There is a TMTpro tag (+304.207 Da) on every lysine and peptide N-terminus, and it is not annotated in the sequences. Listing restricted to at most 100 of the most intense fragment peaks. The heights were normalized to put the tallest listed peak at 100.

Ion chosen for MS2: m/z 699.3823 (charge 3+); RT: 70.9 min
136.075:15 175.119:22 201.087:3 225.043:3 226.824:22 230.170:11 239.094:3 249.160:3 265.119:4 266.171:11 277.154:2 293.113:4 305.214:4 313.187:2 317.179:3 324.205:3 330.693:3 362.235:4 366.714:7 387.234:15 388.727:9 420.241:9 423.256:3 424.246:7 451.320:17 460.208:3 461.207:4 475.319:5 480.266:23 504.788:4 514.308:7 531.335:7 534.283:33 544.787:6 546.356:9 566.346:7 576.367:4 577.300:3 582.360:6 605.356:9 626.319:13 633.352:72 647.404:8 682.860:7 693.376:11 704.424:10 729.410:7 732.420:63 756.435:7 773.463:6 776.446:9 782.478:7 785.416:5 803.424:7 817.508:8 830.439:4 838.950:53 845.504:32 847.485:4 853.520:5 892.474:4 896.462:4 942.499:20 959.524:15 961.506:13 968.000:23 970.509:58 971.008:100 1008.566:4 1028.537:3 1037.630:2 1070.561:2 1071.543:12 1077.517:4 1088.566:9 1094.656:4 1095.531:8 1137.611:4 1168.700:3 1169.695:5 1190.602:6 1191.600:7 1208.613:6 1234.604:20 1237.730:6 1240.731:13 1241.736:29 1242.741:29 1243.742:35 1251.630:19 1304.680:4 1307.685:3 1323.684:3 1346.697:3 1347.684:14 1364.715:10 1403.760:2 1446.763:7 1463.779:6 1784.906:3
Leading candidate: DNVVIYEGELESLRR
Estimated confidence: almost certain
Molecular formula: C85[13C]7H151N23[15N]2O30
Monoisotopic mass: 2095.1234 Da
Precursor mass error: +0.8 ppm
Neutral mass: 2095.125 Da
Stretches of unproven order: G8-E9, S12-R14
Interpreted peaks:
ion	m/z
immonium Y	136.075
y1	175.119
internal IY-CO	249.160
internal YE-CO	265.119
y4++	266.171
internal IY	277.154
internal YE	293.113
whole tag	305.214
internal NVV	313.187
y5++	330.693
y6++	387.234
b1	420.241
y8++	480.266
y4-NH3	514.308
y4	531.335
b2	534.283
y9++	544.787
a3	605.356
y10++	626.319
b3	633.352
y11++	682.860
parent-H2O+++	693.376
a4	704.424
b4	732.420
y6-NH3	756.435
y6	773.463
a5	817.508
y14-NH3++	830.439
y14++	838.950
b5	845.504
y8-NH3	942.499
y8	959.524
b14++	961.506
b6	1008.566
y9-H2O	1070.561
y9-NH3	1071.543
y9	1088.566
b7	1137.611
y10-NH3	1234.604
y10	1251.630
b9	1323.684
y11-H2O	1346.697
y11-NH3	1347.684
y11	1364.715
y12-NH3	1446.763
y12	1463.779
Probable co-eluting peptide: SALAEAEVEYYDK (3+), giving y1 451.320, y2 566.346, b3 576.367, b4 647.404, y3 729.410, b5 776.446, b6 847.485, y4 892.474

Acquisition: The proteins had been digested by trypsin. Which instrument? Orbitrap Fusion Lumos.